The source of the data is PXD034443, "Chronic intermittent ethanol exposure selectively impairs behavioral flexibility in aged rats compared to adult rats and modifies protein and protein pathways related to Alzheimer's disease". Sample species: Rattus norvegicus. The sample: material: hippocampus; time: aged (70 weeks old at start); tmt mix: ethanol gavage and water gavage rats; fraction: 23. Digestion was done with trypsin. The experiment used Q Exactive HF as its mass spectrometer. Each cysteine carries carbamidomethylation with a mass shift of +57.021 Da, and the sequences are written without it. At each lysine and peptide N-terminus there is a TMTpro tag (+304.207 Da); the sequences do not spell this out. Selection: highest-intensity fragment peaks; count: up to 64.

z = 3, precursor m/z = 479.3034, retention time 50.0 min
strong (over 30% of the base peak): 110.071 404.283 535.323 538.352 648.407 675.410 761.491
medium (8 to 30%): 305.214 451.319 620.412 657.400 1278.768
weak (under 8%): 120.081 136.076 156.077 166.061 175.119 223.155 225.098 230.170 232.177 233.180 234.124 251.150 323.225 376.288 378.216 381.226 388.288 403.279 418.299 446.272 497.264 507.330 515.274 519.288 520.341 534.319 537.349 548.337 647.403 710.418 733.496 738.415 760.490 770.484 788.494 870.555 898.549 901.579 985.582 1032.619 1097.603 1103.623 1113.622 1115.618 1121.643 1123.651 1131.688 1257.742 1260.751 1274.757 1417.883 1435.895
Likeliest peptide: VMLLHSK (confidence 0.99)
PTMs: only the fixed ones
Molecular formula: C53[13C]14H116N12[15N]4O15S
Monoisotopic mass: 1434.8878 Da
Precursor mass error: +0.4 ppm
Intensity explained: 84%
Bonds covered: 6 of 6
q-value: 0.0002
Residues the ladder does not order: none
Marked peaks:
110.071 imm(H)
223.155 int. LH-CO
225.098 int. HS
251.150 int. LH
305.214 intact tag
376.288 a1
404.283 b1
451.319 y1
507.330 a2
520.341 y2-H2O
535.323 b2
538.352 y2
620.412 a3
648.407 b3
657.400 y3-H2O
675.410 y3
733.496 a4
761.491 b4
770.484 y4-H2O
788.494 y4
870.555 a5
898.549 b5
901.579 y5
985.582 b6
1032.619 y6
1435.895 p